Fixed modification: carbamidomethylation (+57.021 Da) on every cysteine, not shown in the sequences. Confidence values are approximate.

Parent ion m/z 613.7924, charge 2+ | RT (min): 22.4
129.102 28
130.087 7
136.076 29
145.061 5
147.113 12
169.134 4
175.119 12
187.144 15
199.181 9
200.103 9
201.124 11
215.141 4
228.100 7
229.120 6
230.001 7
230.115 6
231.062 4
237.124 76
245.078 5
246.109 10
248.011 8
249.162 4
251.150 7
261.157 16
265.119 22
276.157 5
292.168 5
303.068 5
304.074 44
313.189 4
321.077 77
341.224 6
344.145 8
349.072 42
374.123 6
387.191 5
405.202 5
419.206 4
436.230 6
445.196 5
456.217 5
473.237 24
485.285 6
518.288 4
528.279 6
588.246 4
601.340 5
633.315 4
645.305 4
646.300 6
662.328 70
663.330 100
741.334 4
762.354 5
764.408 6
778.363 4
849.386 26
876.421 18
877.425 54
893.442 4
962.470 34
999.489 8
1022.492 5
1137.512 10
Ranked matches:
1. TYLSEDIEEK | 0.99
Modified residues: none
Chemical formula: C53H83N11O22
Calculated monoisotopic mass: 1225.5714 Da
Share of listed intensity explained: 28%
Cleavages seen: 8 of 9
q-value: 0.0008
Order taken from the database: T1-Y2
Annotation: {"129.102": "y1-H2O", "130.087": "y1-NH3", "136.076": "imm Y", "147.113": "y1", "237.124": "a2", "265.119": "b2", "276.157": "y2", "387.191": "y3-H2O", "405.202": "y3", "445.196": "LSED internal", "518.288": "y4", "633.315": "y5", "762.354": "y6", "849.386": "y7", "962.470": "y8"}
Probable co-eluting peptide: SGTLDDIDEEYKPDNK [z=3] - b2 145.061, b3 246.109, y2 261.157, y4 473.237, y7 893.442, y9 1137.512

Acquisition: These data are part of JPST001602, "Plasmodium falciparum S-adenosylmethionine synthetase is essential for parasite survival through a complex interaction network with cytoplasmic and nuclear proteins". The sample: organism: Plasmodium falciparum; strain: NF54; extract: streptavidin pull-down of biotinylated proteins; method: nanoLC-MS/MS Orbitrap Exploris 480 DDA positive mode. Digestion protease: trypsin. These are HCD spectra.